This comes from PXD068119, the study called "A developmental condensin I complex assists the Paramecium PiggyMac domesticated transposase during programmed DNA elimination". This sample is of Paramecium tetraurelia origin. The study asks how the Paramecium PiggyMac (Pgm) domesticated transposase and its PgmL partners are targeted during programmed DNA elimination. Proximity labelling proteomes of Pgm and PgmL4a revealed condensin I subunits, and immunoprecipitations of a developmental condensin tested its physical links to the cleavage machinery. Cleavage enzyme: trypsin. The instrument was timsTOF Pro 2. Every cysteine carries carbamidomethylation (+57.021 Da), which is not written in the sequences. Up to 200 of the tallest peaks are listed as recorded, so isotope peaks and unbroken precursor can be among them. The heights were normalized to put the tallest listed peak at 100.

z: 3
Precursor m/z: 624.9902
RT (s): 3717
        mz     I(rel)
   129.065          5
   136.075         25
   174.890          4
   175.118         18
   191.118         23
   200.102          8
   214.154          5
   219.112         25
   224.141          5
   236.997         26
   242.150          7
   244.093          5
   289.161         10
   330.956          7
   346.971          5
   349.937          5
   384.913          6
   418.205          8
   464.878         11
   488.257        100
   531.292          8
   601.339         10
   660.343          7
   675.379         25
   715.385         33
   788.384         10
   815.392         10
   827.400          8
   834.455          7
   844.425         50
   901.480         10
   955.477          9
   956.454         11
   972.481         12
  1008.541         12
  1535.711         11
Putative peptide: FAAQLEQLQENIAQNR
Match confidence: 0.99
Modifications: none
Formula: C80H129N25O27
Calculated monoisotopic mass: 1871.9490 Da
Precursor mass error: -0.1 ppm
Intensity explained: 66%
Cleavages seen: 12 of 15
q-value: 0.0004
Neutral mass: 1871.949 Da
Assigned peaks: 175.118: y_1, 289.161: y_2, 488.257: y_4, 601.339: y_5, 715.385: y_6, 844.425: y_7, 972.481: y_8, 219.112: b_2, 418.205: b_4, 531.292: b_5, 660.343: b_6, 788.384: b_7, 901.480: b_8, 827.400: y_7-NH3, 191.118: a_2, 200.102: internal-AQ, 214.154: internal-QL-CO, 242.150: internal-QL, 244.093: internal-EN